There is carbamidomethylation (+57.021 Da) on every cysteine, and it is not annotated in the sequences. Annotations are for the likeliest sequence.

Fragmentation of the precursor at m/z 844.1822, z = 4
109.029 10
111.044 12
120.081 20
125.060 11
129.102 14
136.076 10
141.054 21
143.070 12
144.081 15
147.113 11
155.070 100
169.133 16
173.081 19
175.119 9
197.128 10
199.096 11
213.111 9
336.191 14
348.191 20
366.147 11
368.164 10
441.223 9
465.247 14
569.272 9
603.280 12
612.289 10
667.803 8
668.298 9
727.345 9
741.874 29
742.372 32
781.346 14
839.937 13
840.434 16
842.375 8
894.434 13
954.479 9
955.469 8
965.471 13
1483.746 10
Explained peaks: 147.113 [y1 +K], 727.345 [y8], 954.479 [y10 +IN], 741.874 [y15 2+], 839.937 [y17 2+ +PV], 129.102 [y1-H2O], 569.272 [b10-NH3 2+], 120.081 [imm F], 136.076 [imm Y], 742.372 [y15 2+ iso1], 840.434 [y17 2+ iso1]
Possible sequences:
  (+43.01)-YRHIADLAGNSEVILPVPAFNVINGGSHAGNK (uncertain)
Neutral mass: 3372.700 Da

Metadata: The sample under study is from Homo sapiens. The technique used to fragment the peptides was HCD.